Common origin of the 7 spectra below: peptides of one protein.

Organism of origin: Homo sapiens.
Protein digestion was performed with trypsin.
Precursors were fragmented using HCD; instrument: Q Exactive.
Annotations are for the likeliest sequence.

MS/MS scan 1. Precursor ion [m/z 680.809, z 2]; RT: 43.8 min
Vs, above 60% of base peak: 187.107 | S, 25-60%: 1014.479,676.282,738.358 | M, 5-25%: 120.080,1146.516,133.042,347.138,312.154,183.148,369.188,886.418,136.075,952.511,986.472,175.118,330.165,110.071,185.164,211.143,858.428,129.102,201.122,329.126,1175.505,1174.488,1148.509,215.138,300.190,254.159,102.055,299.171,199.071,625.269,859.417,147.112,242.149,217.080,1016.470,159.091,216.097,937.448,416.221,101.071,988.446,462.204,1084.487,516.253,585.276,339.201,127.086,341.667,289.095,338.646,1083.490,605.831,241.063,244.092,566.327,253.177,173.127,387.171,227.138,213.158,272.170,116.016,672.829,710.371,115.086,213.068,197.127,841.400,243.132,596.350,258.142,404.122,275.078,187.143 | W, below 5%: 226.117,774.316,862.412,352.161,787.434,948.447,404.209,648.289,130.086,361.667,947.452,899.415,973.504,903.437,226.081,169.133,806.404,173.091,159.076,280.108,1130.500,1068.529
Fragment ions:
| m/z | ion |
|---|---|
| 187.107 | y2 |
| 1014.479 | b8 |
| 676.282 | b5 |
| 120.080 | immonium F |
| 133.042 | immonium C(cam) |
| 347.138 | y3 |
| 369.188 | b3 |
| 886.418 | b7 |
| 858.428 | a7 |
| 329.126 | y3-H2O |
| 254.159 | b2 |
| 101.071 | immonium Q |
| 516.253 | b4 |
| 339.201 | internal PLQ |
| 338.646 | b5(2+) |
| 387.171 | b6(2+) |
| 352.161 | b3-NH3 |
| 648.289 | a5 |
Rank 1: RPDFC[+57.0215]PLQC[+57.0215]PA (prob. 99%)

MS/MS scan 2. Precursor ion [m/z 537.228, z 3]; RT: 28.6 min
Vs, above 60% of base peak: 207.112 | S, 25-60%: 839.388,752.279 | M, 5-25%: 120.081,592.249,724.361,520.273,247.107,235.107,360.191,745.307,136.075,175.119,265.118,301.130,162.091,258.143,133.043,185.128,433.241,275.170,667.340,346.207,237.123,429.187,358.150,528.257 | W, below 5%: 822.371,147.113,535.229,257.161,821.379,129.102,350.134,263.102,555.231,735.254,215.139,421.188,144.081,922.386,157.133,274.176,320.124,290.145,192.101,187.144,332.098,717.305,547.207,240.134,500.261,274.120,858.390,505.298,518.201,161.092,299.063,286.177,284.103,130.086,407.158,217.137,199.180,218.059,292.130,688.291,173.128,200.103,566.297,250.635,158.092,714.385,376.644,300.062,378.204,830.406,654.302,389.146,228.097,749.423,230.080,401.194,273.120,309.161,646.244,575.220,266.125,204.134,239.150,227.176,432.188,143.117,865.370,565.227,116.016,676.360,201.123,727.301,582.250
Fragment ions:
| m/z | ion |
|---|---|
| 752.279 | y6 |
| 592.249 | y5 |
| 745.307 | b7 |
| 136.075 | immonium Y |
| 175.119 | y1 |
| 301.130 | b2 |
| 133.043 | immonium C(cam) |
| 429.187 | b4 |
| 358.150 | b3 |
| 528.257 | b5 |
| 535.229 | y4 |
| 735.254 | y6-NH3 |
| 421.188 | y3 |
| 922.386 | y8 |
| 290.145 | y2 |
| 500.261 | a5 |
| 858.390 | b8 |
| 518.201 | y4-NH3 |
| 688.291 | b6 |
| 158.092 | y1-NH3 |
| 376.644 | y6(2+) |
| 401.194 | a4 |
| 273.120 | y2-NH3 |
| 575.220 | y5-NH3 |
| 266.125 | internal HGA |
| 865.370 | y7 |
| 727.301 | b7-H2O |
Rank 1: YHGAVC[+57.0215]GLC[+57.0215]GNMDR (prob. 99%)

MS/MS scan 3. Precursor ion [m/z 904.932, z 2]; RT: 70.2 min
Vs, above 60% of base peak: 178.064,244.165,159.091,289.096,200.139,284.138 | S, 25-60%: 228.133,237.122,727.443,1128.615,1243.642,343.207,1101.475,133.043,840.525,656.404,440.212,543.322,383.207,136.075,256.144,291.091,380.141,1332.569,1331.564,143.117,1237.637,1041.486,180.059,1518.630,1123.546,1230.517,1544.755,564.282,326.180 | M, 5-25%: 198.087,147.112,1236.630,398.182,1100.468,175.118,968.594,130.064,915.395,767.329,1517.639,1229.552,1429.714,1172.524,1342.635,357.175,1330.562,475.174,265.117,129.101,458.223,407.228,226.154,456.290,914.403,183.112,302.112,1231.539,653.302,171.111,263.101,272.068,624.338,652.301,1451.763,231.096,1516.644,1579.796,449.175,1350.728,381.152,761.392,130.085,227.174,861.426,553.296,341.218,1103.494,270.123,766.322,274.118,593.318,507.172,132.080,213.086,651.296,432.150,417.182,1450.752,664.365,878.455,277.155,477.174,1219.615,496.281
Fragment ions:
| m/z | ion |
|---|---|
| 159.091 | immonium W |
| 237.122 | a2 |
| 727.443 | y7 |
| 1128.615 | y10 |
| 1243.642 | y11 |
| 343.207 | y3 |
| 133.043 | immonium C(cam) |
| 840.525 | y8 |
| 656.404 | y6 |
| 543.322 | y5 |
| 136.075 | immonium Y |
| 380.141 | b3 |
| 1544.755 | y13 |
| 326.180 | y3-NH3 |
| 175.118 | y1 |
| 1429.714 | y12 |
| 265.117 | b2 |
| 456.290 | y4 |
Rank 1: TYDWDC[+57.0215]QLALSLPAR (prob. 99%)

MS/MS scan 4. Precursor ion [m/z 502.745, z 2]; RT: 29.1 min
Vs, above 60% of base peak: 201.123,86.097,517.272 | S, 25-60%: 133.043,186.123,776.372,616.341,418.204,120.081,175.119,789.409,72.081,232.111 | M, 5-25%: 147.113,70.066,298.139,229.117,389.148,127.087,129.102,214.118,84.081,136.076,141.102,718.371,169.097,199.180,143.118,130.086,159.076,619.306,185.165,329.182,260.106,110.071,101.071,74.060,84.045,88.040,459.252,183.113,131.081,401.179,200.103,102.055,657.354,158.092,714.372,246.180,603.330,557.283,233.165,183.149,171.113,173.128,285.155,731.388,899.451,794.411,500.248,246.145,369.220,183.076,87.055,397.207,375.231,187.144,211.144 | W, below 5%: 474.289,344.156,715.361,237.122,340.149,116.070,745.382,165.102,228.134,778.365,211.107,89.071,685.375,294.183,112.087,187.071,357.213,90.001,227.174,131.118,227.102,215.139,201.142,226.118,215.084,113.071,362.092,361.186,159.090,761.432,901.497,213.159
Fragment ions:
| m/z | ion |
|---|---|
| 201.123 | a2 |
| 86.097 | immonium L/I |
| 517.272 | y5 |
| 133.043 | immonium C(cam) |
| 776.372 | y7 |
| 616.341 | y6 |
| 418.204 | y4 |
| 175.119 | y1 |
| 72.081 | immonium V |
| 232.111 | internal C[+57.0215]V-CO |
| 229.117 | b2 |
| 389.148 | b3 |
| 214.118 | internal VGG |
| 159.076 | internal GE-CO |
| 260.106 | internal C[+57.0215]V |
| 84.045 | immonium E-H2O |
| 88.040 | a1 |
| 401.179 | y4-NH3 |
| 102.055 | immonium E |
| 158.092 | y1-NH3 |
| 500.248 | y5-NH3 |
| 344.156 | y3-NH3 |
| 211.107 | b2-H2O |
| 112.087 | immonium R-NH3 |
| 187.071 | internal GE |
| 361.186 | y3 |
Rank 1: DLC[+57.0215]VVGGER (prob. 99%)

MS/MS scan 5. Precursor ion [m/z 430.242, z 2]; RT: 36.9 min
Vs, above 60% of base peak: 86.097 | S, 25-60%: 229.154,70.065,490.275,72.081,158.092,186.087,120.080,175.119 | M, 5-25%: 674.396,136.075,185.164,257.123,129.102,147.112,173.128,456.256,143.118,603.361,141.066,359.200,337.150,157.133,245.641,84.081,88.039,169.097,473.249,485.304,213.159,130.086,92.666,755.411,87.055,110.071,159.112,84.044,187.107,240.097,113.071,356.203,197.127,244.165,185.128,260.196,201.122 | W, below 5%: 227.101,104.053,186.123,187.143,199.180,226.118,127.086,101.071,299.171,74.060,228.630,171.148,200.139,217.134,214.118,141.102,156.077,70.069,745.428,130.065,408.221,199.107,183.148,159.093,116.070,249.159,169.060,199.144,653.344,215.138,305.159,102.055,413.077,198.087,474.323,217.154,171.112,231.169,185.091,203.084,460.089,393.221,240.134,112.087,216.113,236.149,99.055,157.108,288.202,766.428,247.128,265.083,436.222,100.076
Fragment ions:
| m/z | ion |
|---|---|
| 86.097 | immonium L/I |
| 70.065 | immonium P |
| 490.275 | y4 |
| 158.092 | a2 |
| 186.087 | b2 |
| 120.080 | immonium F |
| 175.119 | y1 |
| 674.396 | y6 |
| 257.123 | b3 |
| 603.361 | y5 |
| 157.133 | internal AL-CO |
| 245.641 | y4(2+) |
| 169.097 | internal PA |
| 473.249 | y4-NH3 |
| 87.055 | a1 |
| 240.097 | b3-NH3 |
| 185.128 | internal AL |
| 141.102 | internal PA-CO |
| 745.428 | y7 |
| 169.060 | b2-NH3 |
| 305.159 | y2-NH3 |
| 393.221 | y3 |
| 112.087 | immonium R-NH3 |
| 157.108 | y1-H2O |
Rank 1: NAALPAFR (prob. 99%)

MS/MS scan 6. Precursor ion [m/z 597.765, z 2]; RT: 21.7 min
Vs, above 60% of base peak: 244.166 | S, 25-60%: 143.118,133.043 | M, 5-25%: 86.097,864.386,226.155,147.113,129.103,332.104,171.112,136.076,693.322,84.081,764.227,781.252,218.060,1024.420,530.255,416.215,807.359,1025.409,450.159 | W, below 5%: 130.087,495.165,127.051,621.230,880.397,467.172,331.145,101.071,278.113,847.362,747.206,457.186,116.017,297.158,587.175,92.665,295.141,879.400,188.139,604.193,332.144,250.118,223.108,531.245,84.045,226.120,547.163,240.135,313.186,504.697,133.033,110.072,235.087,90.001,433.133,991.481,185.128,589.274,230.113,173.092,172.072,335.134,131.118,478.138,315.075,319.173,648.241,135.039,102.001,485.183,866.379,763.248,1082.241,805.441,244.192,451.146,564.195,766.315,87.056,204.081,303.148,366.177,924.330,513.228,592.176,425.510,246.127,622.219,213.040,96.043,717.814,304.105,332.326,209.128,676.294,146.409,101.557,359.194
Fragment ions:
| m/z | ion |
|---|---|
| 244.166 | y2 |
| 143.118 | a2 |
| 133.043 | immonium C(cam) |
| 86.097 | immonium L/I |
| 864.386 | y8 |
| 226.155 | y2-H2O |
| 147.113 | y1 |
| 129.103 | y1-H2O |
| 332.104 | internal C[+57.0215]GN |
| 171.112 | b2 |
| 136.076 | immonium Y |
| 693.322 | y6 |
| 84.081 | immonium K-NH3 |
| 218.060 | internal C[+57.0215]G |
| 1024.420 | y9 |
| 530.255 | y5 |
| 416.215 | y4 |
| 807.359 | y7 |
| 450.159 | internal YNGD |
| 130.087 | y1-NH3 |
| 495.165 | internal C[+57.0215]GNY |
| 331.145 | b3 |
| 278.113 | internal NY |
| 847.362 | y8-NH3 |
| 250.118 | internal NY-CO |
| 172.072 | internal GN |
| 335.134 | internal GNY |
| 648.241 | b6-NH3 |
| 485.183 | b5-NH3 |
| 87.056 | immonium N |
| 303.148 | a3 |
| 513.228 | y5-NH3 |
| 676.294 | y6-NH3 |
| 359.194 | y3 |
Rank 1: GLC[+57.0215]GNYNGDPK (prob. 99%)

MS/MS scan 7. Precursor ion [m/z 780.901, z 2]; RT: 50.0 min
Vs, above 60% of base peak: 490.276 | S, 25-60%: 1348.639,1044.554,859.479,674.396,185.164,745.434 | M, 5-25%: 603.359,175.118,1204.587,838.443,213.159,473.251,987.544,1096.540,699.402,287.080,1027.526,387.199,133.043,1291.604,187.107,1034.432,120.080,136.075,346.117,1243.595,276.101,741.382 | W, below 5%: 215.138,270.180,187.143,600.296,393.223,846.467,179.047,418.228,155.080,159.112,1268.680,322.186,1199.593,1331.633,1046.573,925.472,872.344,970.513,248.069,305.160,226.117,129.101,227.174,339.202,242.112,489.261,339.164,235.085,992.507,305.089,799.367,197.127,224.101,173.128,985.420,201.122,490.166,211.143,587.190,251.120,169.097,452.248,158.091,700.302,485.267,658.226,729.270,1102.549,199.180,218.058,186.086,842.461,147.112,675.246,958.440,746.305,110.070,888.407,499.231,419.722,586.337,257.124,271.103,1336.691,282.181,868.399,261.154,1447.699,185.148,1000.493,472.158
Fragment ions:
| m/z | ion |
|---|---|
| 490.276 | y4 |
| 1348.639 | y13 |
| 1044.554 | y10 |
| 859.479 | y8 |
| 674.396 | y6 |
| 185.164 | a2 |
| 745.434 | y7 |
| 603.359 | y5 |
| 175.118 | y1 |
| 1204.587 | y11 |
| 213.159 | b2 |
| 473.251 | y4-NH3 |
| 287.080 | internal GSC[+57.0215]-H2O |
| 1027.526 | y10-NH3 |
| 133.043 | immonium C(cam) |
| 120.080 | immonium F |
| 346.117 | internal C[+57.0215]GQ |
| 270.180 | b3 |
| 393.223 | y3 |
| 322.186 | y2 |
| 970.513 | y9-NH3 |
| 248.069 | internal SC[+57.0215] |
| 305.160 | y2-NH3 |
| 339.202 | b4-H2O |
| 305.089 | internal GSC[+57.0215] |
| 211.143 | internal LP |
| 169.097 | internal PA |
| 158.091 | y1-NH3 |
| 218.058 | internal C[+57.0215]G |
| 186.086 | internal GQ |
| 958.440 | b10 |
| 499.231 | b5-H2O |
| 586.337 | y5-NH3 |
| 257.124 | internal NAA |
| 282.181 | internal ALP |
| 1447.699 | y14 |
Rank 1: LVGSC[+57.0215]GQNAALPAFR (prob. 99%)

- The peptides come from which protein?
  IgGFc-binding protein (FCGBP, Q9Y6R7).